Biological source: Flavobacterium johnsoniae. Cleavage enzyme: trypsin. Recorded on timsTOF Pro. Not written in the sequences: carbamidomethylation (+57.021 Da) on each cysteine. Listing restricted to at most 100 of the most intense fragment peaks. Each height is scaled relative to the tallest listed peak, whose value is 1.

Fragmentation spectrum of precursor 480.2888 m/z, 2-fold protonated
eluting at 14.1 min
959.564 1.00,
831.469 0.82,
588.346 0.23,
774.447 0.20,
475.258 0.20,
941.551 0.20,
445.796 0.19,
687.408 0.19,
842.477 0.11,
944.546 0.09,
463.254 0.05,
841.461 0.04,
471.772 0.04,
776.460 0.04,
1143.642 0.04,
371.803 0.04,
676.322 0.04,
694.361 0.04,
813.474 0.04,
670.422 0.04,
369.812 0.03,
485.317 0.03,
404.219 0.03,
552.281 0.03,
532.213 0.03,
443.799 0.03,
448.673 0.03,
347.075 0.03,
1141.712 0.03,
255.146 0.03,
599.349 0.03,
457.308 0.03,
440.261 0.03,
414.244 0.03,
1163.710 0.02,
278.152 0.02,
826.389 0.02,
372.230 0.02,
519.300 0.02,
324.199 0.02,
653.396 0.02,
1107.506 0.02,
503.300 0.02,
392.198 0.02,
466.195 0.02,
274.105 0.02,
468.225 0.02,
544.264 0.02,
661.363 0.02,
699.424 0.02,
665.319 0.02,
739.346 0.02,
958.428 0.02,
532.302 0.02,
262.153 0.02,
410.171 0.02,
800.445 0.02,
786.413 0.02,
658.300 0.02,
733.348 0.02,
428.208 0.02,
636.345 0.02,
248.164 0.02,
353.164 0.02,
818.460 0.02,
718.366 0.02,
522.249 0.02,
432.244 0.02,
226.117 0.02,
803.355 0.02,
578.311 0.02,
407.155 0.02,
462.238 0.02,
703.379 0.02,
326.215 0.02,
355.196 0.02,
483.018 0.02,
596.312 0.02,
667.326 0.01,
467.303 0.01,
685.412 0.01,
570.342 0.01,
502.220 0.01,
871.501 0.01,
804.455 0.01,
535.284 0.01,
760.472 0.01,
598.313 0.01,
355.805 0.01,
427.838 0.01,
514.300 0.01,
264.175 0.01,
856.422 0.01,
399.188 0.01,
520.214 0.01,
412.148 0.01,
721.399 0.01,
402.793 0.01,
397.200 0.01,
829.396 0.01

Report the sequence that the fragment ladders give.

A precursor at m/z 480.2888 with charge 2+ means a neutral mass of 958.563 Da.

y ions, from the C-terminus, starting at water plus a proton (19.018):
y2 262.153: +243.135 = a gap consistent with D + K, or R + S
y4 475.258: +213.105 = a gap consistent with G + R, or N + V
y5 588.346: +113.088 = L/I
y6 687.408: +99.062 = V
y7 774.447: +87.039 = S
y8 831.469: +57.022 = G
What remains between the final y ion and the whole peptide (MH+)? 128.10 = K

From the N-terminus, the b series, with one proton (1.007) as its origin:
b 372.230: +371.223 = a gap, left open
b 485.317: +113.087 = L/I
b 599.349: +114.032 = N
Last b -> MH+ - H2O (whole peptide): 342.21 = a gap, left open

Joining the ladders at b 599.349 and y 262.153: 99.08 = V

Putting the steps together: KGSVLNV[gap 243.135]. This is not a full sequence. Leu and Ile weigh the same, so both are written L.

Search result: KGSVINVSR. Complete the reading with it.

- SR: calculated 243.133, observed 243.135
Its calculated mass is 958.556 Da, and the precursor gives 958.563.

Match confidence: 99%
Interpreted peaks: 255.146 (b3-H2O); 262.153 (y2); 355.196 (b4-NH3); 372.230 (b4); 467.303 (b5-H2O); 471.772 (prec-NH3^2+); 475.258 (y4); 485.317 (b5); 570.342 (y5-H2O); 588.346 (y5); 599.349 (b6); 687.408 (y6); 774.447 (y7); 831.469 (y8); 959.564 (prec)